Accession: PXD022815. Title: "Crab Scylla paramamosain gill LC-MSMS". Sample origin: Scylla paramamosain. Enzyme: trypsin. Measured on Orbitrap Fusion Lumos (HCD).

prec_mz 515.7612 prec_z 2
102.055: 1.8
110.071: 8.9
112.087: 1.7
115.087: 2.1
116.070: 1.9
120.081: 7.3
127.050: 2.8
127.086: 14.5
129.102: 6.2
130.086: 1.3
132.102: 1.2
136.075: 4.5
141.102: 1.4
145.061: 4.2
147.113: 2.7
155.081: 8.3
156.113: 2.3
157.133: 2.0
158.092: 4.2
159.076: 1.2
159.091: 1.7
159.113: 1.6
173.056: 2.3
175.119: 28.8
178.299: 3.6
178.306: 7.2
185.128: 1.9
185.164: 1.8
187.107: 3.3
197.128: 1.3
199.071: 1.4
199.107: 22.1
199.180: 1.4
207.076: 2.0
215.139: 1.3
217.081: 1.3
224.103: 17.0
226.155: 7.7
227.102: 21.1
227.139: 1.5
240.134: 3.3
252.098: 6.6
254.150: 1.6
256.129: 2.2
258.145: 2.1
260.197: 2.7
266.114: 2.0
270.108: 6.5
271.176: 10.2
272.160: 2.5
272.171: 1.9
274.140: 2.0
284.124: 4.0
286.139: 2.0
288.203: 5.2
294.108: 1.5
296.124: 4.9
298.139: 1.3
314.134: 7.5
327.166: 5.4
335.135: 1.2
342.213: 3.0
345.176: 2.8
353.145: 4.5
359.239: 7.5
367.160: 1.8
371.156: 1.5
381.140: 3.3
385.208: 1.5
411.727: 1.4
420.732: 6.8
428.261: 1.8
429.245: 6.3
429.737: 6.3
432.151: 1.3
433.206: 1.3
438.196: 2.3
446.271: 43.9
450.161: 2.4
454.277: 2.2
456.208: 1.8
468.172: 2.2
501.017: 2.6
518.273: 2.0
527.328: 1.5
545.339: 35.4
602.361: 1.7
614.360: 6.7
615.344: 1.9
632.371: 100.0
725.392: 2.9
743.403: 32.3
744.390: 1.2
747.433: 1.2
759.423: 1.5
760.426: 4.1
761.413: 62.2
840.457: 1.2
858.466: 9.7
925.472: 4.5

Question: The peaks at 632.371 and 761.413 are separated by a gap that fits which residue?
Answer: Peak-to-peak difference 129.042; matches glutamate (E), residue mass 129.043.

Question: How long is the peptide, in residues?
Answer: The peptide has 10 residues.

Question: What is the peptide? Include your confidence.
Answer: DGPESVSAIR
Chance of being right: 99%

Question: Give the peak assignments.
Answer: imm(E) = 102.055 | imm(R-NH3) = 112.087 | int(GP-CO) = 127.086 | a2 = 145.061 | int(GP) = 155.081 | int(AI-CO) = 157.133 | y1-NH3 = 158.092 | int(SA) = 159.076 | int(SV-CO) = 159.113 | b2 = 173.056 | y1 = 175.119 | int(AI) = 185.128 | int(SV) = 187.107 | int(ES-H2O) = 199.071 | int(PE-CO) = 199.107 | int(ES) = 217.081 | int(PE) = 227.102 | int(VSA-H2O) = 240.134 | b3-H2O = 252.098 | int(SAI-H2O) = 254.150 | int(SVS-H2O) = 256.129 | int(VSA) = 258.145 | int(GPE-H2O) = 266.114 | b3 = 270.108 | y2-NH3 = 271.176 | int(SAI) = 272.160 | int(SVS) = 274.140 | int(GPE) = 284.124 | y2 = 288.203 | int(PES-H2O) = 296.124 | int(PES) = 314.134 | y3-NH3 = 342.213 | int(SVSA) = 345.176 | y3 = 359.239 | int(GPES) = 371.156 | b4-H2O = 381.140 | y8-H2O++ = 420.732 | y4-H2O = 428.261 | y4-NH3 = 429.245 | y8++ = 429.737 | y4 = 446.271 | b5-H2O = 468.172 | y5-H2O = 527.328 | y5 = 545.339 | y6-H2O = 614.360 | y6-NH3 = 615.344 | y6 = 632.371 | y7-H2O = 743.403 | y7-NH3 = 744.390 | y7 = 761.413 | y8-H2O = 840.457 | y8 = 858.466

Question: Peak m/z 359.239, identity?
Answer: The peak at m/z 359.239 is the ion y3, which here means the last 3 residues (AIR), charge 1+.

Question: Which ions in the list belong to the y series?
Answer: y1, y2, y3, y4, y5, y6, y7 and y8.